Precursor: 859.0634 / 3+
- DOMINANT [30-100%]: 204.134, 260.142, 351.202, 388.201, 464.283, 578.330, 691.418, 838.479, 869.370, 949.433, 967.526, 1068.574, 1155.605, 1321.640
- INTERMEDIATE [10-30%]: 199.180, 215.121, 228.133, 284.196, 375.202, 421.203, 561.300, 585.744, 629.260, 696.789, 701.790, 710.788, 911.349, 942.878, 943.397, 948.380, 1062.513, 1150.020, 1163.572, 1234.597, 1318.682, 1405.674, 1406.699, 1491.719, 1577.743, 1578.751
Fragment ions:
m/z 204.134: y2
m/z 228.133: int IN
m/z 260.142: b2
m/z 351.202: y3
m/z 375.202: int FIN
m/z 388.201: b3
m/z 464.283: y4
m/z 561.300: y5-NH3
m/z 578.330: y5
m/z 585.744: b10++
m/z 629.260: b11++
m/z 691.418: y6
m/z 701.790: b12-H2O++
m/z 710.788: b12++
m/z 838.479: y7
m/z 869.370: b15++
m/z 942.878: b16++
m/z 967.526: y8
m/z 1068.574: y9
m/z 1150.020: y20-NH3++
m/z 1155.605: y10
m/z 1318.682: y11
m/z 1405.674: y12
m/z 1577.743: y14
m/z 1578.751: y14 isotope
Putative IDs:
#1 MKQEQSHEGDSYSTEFINLFGK 0.99
PTMs: none
Formula: C112H167N29O39S
Precursor error: -0.5 ppm
Bond coverage: 14 of 21
Protein match: Transcriptional activator of sulfur metabolism MET4 (MET4, P32389)

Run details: The sample was obtained from Saccharomyces cerevisiae. The study tests an affinity resin built from a high-affinity ubiquitin-binding domain (OtUBD) for enriching ubiquitylated proteins from budding yeast lysates. One experiment compares OtUBD resin with a control resin under native and denaturing lysis. A second compares OtUBD-enriched ubiquitylomes of wild-type yeast with E3 ligase deletion strains (bre1Δ, pib1Δ) by label-free quantitation. Conditions of this sample: material: whole cell lysate, affinity pulldown eluate; medium: YPD; time: mid-exponential phase. The proteins were cleaved with trypsin. Run on Q Exactive.